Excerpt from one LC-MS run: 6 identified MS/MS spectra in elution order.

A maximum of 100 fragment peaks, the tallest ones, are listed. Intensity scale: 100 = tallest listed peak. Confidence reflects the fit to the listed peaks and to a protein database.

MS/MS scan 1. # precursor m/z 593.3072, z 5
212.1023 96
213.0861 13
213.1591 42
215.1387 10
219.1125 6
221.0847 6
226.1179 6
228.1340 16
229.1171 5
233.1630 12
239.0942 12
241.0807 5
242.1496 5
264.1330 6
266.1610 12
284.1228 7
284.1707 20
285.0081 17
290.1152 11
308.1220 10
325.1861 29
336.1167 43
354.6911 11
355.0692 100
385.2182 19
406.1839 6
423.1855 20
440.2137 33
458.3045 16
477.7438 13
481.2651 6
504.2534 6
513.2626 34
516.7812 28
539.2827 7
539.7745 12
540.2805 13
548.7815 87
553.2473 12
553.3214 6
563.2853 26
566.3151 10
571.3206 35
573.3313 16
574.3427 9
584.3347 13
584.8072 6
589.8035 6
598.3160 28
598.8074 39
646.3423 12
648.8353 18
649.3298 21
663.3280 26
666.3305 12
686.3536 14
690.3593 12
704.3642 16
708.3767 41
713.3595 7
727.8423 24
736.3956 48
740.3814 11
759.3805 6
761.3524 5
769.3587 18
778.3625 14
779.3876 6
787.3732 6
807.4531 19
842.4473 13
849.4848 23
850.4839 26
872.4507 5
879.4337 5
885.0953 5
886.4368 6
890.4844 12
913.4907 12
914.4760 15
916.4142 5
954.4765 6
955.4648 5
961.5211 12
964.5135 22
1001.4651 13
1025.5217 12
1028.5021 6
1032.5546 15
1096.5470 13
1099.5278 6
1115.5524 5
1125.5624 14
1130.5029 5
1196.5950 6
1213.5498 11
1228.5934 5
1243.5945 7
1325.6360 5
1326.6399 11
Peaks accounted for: 284.1707 [y2 +HK] | 385.2182 [y3 +T] | 571.3206 [y5 +SV] | 708.3767 [y6 +H] | 354.6911 [y6^2] | 807.4531 [y7 +V] | 954.4765 [y8 +M[+15.9949]] | 477.7438 [y8^2] | 1025.5217 [y9 +A] | 513.2626 [y9^2] | 1096.5470 [y10 +A] | 548.7815 [y10^2] | 598.3160 [y11^2 +V] | 648.8353 [y12^2 +T] | 713.3595 [y13^2 +E] | 885.0953 [y24^3] | 213.1591 [b2 +VI] | 1196.5950 [b22^2] | 266.1610 [y2-H2O] | 690.3593 [y6-H2O] | 890.4844 [y8-CH4SO] | 961.5211 [y9-CH4SO] | 481.2651 [y9-CH4SO^2] | 504.2534 [y9-H2O^2] | 1032.5546 [y10-CH4SO] | 516.7812 [y10-CH4SO^2] | 539.7745 [y10-H2O^2] | 566.3151 [y11-CH4SO^2] | 589.8035 [y11-NH3^2] | 704.3642 [y13-H2O^2] | 769.3587 [y14-NH3^2] | 242.1496 [internal VAA] | 284.1228 [internal PAD] | 290.1152 [internal AAM[+15.9949]] | 325.1861 [internal IPN] | 440.2137 [internal PNLD] | 539.2827 [internal PNLDV] | 686.3536 [internal PNLDVF] | 540.2805 [y10-H2O^2+i]
Peptide: VIPNLDVFRPADAEETVAAM[+15.9949]VHSVTHK, secure, 99%

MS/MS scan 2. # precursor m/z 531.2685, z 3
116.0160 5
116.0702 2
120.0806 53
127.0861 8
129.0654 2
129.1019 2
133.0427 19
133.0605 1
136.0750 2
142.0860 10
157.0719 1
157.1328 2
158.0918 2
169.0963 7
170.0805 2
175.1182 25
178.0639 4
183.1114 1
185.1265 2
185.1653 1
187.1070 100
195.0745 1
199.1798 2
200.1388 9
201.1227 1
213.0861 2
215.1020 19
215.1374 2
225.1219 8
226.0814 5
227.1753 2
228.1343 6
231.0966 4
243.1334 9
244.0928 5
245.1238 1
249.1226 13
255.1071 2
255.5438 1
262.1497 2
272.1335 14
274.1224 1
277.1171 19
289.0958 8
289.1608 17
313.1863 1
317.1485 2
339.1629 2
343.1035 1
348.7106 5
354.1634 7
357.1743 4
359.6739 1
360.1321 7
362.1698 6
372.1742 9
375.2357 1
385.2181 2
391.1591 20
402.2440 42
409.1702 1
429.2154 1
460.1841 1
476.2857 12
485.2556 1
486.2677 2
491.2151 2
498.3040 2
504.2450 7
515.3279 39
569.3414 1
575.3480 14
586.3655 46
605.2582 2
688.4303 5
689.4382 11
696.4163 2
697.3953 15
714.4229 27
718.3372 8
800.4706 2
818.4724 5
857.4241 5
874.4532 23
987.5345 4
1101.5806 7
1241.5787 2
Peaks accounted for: 175.1182 [y1 +R] | 289.1608 [y2 +N] | 402.2440 [y3 +I] | 515.3279 [y4 +L] | 586.3655 [y5 +A] | 714.4229 [y6 +Q] | 874.4532 [y7 +C[+57.0215]] | 987.5345 [y8 +L] | 1101.5806 [y9 +N] | 215.1020 [b2 +DV] | 362.1698 [b3 +F] | 491.2151 [b4 +E] | 605.2582 [b5 +N] | 718.3372 [b6 +L] | 158.0918 [y1-NH3] | 272.1335 [y2-NH3] | 385.2181 [y3-NH3] | 498.3040 [y4-NH3] | 569.3414 [y5-NH3] | 697.3953 [y6-NH3] | 857.4241 [y7-NH3] | 429.2154 [y7-NH3^2] | 187.1070 [a2] | 157.1328 [internal AL-CO] | 185.1265 [internal AL] | 199.1798 [internal LI-CO] | 200.1388 [internal NL-CO] | 226.0814 [internal EN-H2O] | 227.1753 [internal LI] | 228.1343 [internal NL] | 244.0928 [internal EN] | 249.1226 [internal FE-CO] | 274.1224 [internal LC[+57.0215]] | 277.1171 [internal FE] | 289.0958 [internal C[+57.0215]Q] | 313.1863 [internal QAL] | 339.1629 [internal ENL-H2O] | 357.1743 [internal ENL] | 360.1321 [internal C[+57.0215]QA] | 391.1591 [internal FEN] | 504.2450 [internal FENL] | 120.0806 [imm(F)] | 133.0427 [imm(C(cam))]
Peptide: DVFENLC[+57.0215]QALINR, secure, 99%

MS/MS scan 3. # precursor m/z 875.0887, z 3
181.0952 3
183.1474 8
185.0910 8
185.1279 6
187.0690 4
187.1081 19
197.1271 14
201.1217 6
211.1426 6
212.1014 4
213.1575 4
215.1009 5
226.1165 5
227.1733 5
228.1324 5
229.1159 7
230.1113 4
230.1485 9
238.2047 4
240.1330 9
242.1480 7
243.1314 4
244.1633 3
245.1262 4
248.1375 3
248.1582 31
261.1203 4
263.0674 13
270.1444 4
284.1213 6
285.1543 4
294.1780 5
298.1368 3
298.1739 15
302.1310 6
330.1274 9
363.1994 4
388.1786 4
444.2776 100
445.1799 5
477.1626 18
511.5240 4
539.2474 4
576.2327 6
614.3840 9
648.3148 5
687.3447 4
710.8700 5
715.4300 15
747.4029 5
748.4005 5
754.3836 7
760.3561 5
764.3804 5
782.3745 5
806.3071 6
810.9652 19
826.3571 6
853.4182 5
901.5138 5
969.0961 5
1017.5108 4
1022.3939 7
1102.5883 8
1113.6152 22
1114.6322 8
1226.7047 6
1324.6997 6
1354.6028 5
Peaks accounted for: 248.1582 [y2 +TK] | 444.2776 [y4 +PV] | 614.3840 [y6 +GI] | 715.4300 [y7 +T] | 901.5138 [y8 +W] | 1102.5883 [y10 +SN] | 215.1009 [b2 +DV] | 330.1274 [b3 +D] | 477.1626 [b4 +M[+15.9949]] | 576.2327 [b5 +V] | 806.3071 [b7 +TE] | 1022.3939 [b9 +TD] | 230.1485 [y2-H2O] | 187.1081 [a2] | 302.1310 [a3] | 183.1474 [internal IP-CO] | 197.1271 [internal PV] | 201.1217 [internal VT] | 211.1426 [internal IP] | 263.0674 [internal DM[+15.9949]] | 298.1739 [internal PVT]
Peptide: DVDM[+15.9949]VTETDVSDVVSNWTGIPVTK, probable, 90%

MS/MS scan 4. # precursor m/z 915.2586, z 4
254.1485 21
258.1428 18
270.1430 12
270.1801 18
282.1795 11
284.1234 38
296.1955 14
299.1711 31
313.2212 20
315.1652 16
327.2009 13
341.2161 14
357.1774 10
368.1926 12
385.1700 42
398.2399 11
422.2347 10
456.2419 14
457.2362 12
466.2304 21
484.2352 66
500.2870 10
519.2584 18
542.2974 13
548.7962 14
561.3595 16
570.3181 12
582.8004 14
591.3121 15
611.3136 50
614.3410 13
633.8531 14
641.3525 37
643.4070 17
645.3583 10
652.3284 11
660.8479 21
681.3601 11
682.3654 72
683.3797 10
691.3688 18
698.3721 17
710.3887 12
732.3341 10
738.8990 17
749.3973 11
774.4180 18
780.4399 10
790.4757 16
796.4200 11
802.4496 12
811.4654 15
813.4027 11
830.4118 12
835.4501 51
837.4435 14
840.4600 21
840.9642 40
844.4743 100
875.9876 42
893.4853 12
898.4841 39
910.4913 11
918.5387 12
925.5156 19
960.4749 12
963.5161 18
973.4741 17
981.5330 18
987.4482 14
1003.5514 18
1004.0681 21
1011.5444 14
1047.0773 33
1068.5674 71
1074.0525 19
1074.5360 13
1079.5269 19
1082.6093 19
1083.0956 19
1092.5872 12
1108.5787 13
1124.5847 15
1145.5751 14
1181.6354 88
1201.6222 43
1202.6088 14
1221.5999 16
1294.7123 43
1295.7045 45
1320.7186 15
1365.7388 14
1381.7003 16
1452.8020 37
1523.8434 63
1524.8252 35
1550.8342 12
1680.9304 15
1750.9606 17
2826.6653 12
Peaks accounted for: 561.3595 [y5] | 844.4743 [y8 +PAD] | 981.5330 [y9 +H] | 1068.5674 [y10 +S] | 683.3797 [y13^2 +AII] | 1452.8020 [y14 +S] | 1523.8434 [y15 +A] | 840.4600 [y17^2 +GV] | 1750.9606 [y18 +A] | 875.9876 [y18^2] | 925.5156 [y19^2 +V] | 1003.5514 [y21^2 +GV] | 1047.0773 [y22^2 +S] | 1082.6093 [y23^2 +A] | 270.1430 [b3 +TPA] | 385.1700 [b4 +D] | 484.2352 [b5 +V] | 796.4200 [b8 +PKS] | 1124.5847 [b11 +TNI] | 1181.6354 [b12 +G] | 591.3121 [b12^2] | 1294.7123 [b13 +I] | 691.3688 [b14^2 +S] | 1295.7045 [b28^2] | 963.5161 [y9-H2O] | 466.2304 [b5-H2O] | 582.8004 [b12-NH3^2] | 682.3654 [b14-H2O^2] | 738.8990 [b15-H2O^2] | 774.4180 [b16-H2O^2] | 357.1774 [a4] | 456.2419 [a5] | 258.1428 [internal GIS] | 270.1801 [internal VVA] | 284.1234 [internal PAD] | 299.1711 [internal AGVA] | 315.1652 [internal ASGV] | 327.2009 [internal GVVA] | 398.2399 [internal NIGI] | 840.9642 [y17^2+i]
Peptide: TPADVPKSTNIGISLASGVVAGVASAIISHPADTLLSK, secure, 99%

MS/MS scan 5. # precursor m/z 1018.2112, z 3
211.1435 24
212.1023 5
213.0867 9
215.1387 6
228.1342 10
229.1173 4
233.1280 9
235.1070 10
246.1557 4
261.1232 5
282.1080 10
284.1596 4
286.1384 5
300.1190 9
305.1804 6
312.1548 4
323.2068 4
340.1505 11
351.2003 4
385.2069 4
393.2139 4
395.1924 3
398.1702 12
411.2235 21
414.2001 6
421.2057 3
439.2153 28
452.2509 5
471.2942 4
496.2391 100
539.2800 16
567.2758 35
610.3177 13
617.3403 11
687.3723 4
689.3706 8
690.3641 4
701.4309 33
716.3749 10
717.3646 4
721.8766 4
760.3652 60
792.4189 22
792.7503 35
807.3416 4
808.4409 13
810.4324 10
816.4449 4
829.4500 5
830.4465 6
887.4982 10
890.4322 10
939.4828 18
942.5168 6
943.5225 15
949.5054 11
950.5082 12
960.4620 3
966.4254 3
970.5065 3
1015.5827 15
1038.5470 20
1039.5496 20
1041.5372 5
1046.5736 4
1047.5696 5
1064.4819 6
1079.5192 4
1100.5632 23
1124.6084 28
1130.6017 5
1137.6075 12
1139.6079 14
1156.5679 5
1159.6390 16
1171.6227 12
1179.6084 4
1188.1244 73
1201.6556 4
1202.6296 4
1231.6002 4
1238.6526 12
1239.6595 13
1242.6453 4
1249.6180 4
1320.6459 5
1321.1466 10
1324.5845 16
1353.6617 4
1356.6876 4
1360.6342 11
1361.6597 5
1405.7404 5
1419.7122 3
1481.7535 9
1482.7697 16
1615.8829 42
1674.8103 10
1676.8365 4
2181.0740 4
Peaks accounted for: 305.1804 [y3 +TGK] | 452.2509 [y4 +F] | 539.2800 [y5 +S] | 610.3177 [y6 +A] | 810.4324 [y8 +TV] | 939.4828 [y9 +E] | 1038.5470 [y10 +V] | 1137.6075 [y11 +V] | 1238.6526 [y12 +T] | 1481.7535 [y14 +GW] | 211.1435 [b2 +IP] | 1159.6390 [b11] | 792.4189 [y8-H2O] | 890.4322 [y17-NH3^2] | 1239.6595 [b12-NH3] | 1039.5496 [y10+i] | 1482.7697 [y14+i]
Peptide: IPPPKPSTNLNPDSIGWTVVETVASFTGK, probable, 90%

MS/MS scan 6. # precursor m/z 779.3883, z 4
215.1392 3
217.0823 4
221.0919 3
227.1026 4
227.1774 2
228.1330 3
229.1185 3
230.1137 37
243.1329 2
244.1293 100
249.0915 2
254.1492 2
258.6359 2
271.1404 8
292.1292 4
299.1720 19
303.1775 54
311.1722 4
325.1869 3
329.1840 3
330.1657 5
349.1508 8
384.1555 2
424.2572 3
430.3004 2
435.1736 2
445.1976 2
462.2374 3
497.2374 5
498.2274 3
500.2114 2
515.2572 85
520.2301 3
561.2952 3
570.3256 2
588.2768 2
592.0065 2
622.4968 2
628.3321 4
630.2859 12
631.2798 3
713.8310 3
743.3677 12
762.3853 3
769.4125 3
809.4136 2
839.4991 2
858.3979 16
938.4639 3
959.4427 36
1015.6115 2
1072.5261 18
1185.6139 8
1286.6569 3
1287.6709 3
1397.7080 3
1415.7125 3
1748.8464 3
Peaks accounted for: 303.1775 [y2 +QR] | 515.2572 [y4 +PD] | 630.2859 [y5 +D] | 743.3677 [y6 +L] | 858.3979 [y7 +D] | 959.4427 [y8 +T] | 1072.5261 [y9 +I] | 1185.6139 [y10 +L] | 1286.6569 [y11 +T] | 299.1720 [b3 +NAL] | 628.3321 [b6 +SEI] | 497.2374 [b5-H2O] | 215.1392 [internal TL] | 217.0823 [internal SE] | 221.0919 [internal YG] | 227.1774 [internal LI] | 228.1330 [internal VQ] | 229.1185 [internal DL] | 230.1137 [internal QT] | 243.1329 [internal EI] | 249.0915 [internal M[+15.9949]T] | 292.1292 [internal YQ] | 311.1722 [internal VQT-H2O] | 329.1840 [internal VQT] | 330.1657 [internal LSE] | 349.1508 [internal GYQ] | 384.1555 [internal YGY] | 462.2374 [internal GYQI] | 1287.6709 [y11+i]
Peptide: NALSEIM[+15.9949]TTYGYQIVQTLITDLDPDQR, probable, 90%

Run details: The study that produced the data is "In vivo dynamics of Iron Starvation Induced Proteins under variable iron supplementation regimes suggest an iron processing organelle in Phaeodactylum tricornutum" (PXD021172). The biological source of the sample is Phaeodactylum tricornutum. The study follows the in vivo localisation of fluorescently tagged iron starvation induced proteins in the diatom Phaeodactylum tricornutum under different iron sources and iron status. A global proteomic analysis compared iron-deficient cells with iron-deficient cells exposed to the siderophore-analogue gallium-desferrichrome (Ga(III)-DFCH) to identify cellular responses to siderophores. Experimental condition: material: cells. Proteolysis was carried out with trypsin. Spectrometer: Q Exactive Plus.